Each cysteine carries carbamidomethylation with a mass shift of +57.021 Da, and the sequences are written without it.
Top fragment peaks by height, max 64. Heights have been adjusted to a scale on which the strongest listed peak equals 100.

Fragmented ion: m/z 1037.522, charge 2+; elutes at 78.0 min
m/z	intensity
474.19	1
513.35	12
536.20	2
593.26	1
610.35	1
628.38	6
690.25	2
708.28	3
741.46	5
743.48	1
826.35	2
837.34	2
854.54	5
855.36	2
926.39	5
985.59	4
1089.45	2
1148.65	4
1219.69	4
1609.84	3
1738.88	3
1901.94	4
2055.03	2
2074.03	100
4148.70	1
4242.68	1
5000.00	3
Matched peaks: 513.35 = y4, 536.20 = internal-YEQD, 593.26 = b5, 610.35 = y10^2+, 628.38 = y5, 708.28 = b6, 741.46 = y6, 837.34 = b7-H2O, 854.54 = y7, 855.36 = b7, 926.39 = b8, 985.59 = y8, 1089.45 = b9, 1148.65 = y9, 1219.69 = y10, 1609.84 = y13, 1738.88 = y14, 1901.94 = y15, 2074.03 = precursor
Peptide: TAYEQDFAYMIIDPIKR (high)
Formula: C95H144N22O28S
Matched intensity: 93%
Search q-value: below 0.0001
Measured neutral mass: 2073.029 Da
Stretches of unproven order: T1-A2, P14-R17

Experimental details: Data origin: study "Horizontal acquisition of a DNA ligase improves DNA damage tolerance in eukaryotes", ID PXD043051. Derived from Adineta vaga. The sample: material: whole animal soluble protein extract. The proteins had been digested by trypsin. Note that the instrument was timsTOF Pro.